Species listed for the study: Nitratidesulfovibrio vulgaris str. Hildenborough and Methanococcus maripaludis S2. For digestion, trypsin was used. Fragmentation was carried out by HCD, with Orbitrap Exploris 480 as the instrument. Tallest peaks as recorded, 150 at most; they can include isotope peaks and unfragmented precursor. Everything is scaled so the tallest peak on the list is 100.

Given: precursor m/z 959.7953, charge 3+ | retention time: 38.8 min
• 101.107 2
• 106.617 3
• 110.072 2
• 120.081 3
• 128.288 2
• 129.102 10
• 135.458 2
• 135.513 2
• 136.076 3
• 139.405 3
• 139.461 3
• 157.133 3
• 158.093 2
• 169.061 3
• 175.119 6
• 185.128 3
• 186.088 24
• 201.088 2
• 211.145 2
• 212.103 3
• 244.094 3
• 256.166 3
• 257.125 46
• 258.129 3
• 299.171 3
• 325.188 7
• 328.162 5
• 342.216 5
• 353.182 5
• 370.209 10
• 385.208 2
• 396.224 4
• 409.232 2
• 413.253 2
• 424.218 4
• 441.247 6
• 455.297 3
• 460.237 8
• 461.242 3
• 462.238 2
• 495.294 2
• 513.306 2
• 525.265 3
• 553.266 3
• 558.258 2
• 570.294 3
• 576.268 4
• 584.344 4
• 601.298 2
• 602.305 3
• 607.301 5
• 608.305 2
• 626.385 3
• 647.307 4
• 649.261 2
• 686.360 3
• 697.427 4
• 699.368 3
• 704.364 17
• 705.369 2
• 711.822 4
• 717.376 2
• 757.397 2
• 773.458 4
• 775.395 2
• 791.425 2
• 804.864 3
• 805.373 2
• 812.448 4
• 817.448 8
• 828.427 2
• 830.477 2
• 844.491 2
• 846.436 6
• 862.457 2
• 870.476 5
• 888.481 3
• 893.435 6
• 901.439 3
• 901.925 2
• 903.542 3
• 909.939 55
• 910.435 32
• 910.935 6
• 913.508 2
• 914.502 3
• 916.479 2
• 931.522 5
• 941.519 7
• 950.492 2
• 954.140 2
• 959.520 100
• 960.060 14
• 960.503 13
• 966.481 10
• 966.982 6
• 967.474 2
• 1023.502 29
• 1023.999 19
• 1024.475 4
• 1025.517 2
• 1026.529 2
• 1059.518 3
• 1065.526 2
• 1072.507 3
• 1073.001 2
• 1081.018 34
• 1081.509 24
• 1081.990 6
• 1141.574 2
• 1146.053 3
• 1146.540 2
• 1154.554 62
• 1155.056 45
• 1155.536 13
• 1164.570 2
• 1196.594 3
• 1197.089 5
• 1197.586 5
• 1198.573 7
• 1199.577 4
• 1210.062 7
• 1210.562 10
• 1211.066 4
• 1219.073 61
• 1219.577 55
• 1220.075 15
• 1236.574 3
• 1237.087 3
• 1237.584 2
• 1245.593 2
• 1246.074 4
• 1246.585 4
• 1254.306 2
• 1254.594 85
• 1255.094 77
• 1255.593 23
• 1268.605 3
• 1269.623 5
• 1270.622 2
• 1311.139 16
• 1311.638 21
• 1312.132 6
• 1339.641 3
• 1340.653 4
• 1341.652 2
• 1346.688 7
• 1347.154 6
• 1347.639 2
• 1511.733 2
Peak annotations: 175.119: y1, 893.435: y8, 1164.570: y10, 647.307: y11 2+, 711.822: y12 2+, 804.864: y13 2+, 909.939: y15 2+, 966.481: y16 2+, 1023.502: y17 2+, 1081.018: y18 2+, 1154.554: y19 2+, 1219.073: y20 2+, 1254.594: y21 2+, 1311.139: y22 2+, 186.088: b2, 257.125: b3, 370.209: b4, 441.247: b5, 570.294: b6, 1059.518: b10, 1146.540: y10-H2O, 1072.507: y18-NH3 2+, 1210.062: y20-H2O 2+, 1245.593: y21-H2O 2+, 1246.074: y21-NH3 2+, 169.061: b2-NH3, 353.182: b4-NH3, 424.218: b5-NH3, 553.266: b6-NH3, 158.093: a2, 342.216: a4, 413.253: a5, 157.133: internal-AL-CO, 185.128: internal-AL, 201.088: internal-AE, 211.145: internal-IP, 256.166: internal-ALA, 299.171: internal-NAL, 325.188: internal-NIP, 385.208: internal-ALAE, 461.242: internal-LAEF, 558.258: internal-LWEE, 120.081: imm F, 258.129: b3 iso1, 910.435: y15 2+ iso1, 910.935: y15 2+ iso2, 966.982: y16 2+ iso1, 1023.999: y17 2+ iso1, 1073.001: y18-NH3 2+ iso1, 1155.056: y19 2+ iso1, 1210.562: y20-H2O 2+ iso1, 1211.066: y20-H2O 2+ iso2, 1219.577: y20 2+ iso1, 1220.075: y20 2+ iso2, 1246.585: y21-NH3 2+ iso1, 1255.094: y21 2+ iso1, 1255.593: y21 2+ iso2, 1311.638: y22 2+ iso1, 1312.132: y22 2+ iso2
Proposed peptide: ANALAEFDNIPLWEERDLTNSSSER (confidence 99%)
Monoisotopic mass: 2876.3577 Da | Error: +2.2 ppm | Share of listed intensity explained: 66% | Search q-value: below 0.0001 | From protein: Adenylosuccinate lyase (purB, Q6LYM0) | Location: 299-323 | Organism: Methanococcus maripaludis | Neutral mass: 2876.364 Da